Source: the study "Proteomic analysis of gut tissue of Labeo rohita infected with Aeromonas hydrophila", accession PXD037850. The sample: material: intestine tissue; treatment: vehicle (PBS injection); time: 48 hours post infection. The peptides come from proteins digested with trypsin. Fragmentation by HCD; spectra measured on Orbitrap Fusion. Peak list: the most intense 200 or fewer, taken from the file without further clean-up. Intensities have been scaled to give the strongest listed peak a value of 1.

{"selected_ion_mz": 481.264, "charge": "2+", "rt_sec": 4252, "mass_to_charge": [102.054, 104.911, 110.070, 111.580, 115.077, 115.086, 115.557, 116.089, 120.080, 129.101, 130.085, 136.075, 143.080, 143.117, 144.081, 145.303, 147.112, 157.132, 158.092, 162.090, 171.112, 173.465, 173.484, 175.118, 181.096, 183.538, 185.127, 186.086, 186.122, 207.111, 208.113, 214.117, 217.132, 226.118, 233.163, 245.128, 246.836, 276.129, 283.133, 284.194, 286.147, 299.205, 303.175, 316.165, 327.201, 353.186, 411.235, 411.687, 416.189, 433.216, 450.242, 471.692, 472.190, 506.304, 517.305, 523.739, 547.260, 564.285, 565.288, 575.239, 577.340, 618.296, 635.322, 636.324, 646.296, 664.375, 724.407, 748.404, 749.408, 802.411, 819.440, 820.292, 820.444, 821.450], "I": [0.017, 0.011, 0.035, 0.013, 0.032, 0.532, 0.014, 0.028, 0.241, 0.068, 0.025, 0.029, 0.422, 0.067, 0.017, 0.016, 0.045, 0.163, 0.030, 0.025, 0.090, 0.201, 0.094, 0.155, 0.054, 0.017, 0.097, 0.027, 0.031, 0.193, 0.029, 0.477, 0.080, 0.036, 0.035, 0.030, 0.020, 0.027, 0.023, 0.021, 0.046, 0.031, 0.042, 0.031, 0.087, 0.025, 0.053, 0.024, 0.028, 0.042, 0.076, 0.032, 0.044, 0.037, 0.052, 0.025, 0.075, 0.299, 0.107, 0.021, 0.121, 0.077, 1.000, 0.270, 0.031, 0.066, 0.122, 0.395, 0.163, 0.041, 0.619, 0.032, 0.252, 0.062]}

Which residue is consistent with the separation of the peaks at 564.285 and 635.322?
The two peaks differ by 71.037; this matches alanine (A), residue mass 71.037.

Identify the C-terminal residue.
It is arginine (R).

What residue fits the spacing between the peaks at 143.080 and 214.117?
The spacing of 71.037 matches alanine (A), whose residue mass is 71.037.

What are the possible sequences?
(carb)-VAIANFQR (probable)

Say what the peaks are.
a1 = 115.086 | a1 13C = 116.089 | imm(F) = 120.080 | b1 = 143.080 | internal-AI-28 = 157.132 | y1-17 = 158.092 | y1 = 175.118 | internal-AI = 185.127 | internal-AN = 186.086 | a2 = 186.122 | b2 = 214.117 | y2-17 = 286.147 | a3 = 299.205 | y2 = 303.175 | b3 = 327.201 | y3-17 = 433.216 | y3 = 450.242 | y4-17 = 547.260 | y4 = 564.285 | y4 13C = 565.288 | y5-17 = 618.296 | y5 = 635.322 | y5 13C = 636.324 | y6 = 748.404 | y6 13C = 749.408 | y7-17 = 802.411 | y7 = 819.440 | y7 13C = 820.444 | y7 13C2 = 821.450

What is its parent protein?
Cadherin-17 (H4Q32_017559, A0ABQ8LZ38), residues 438 to 445 (not unique: other genes encoding it, 1).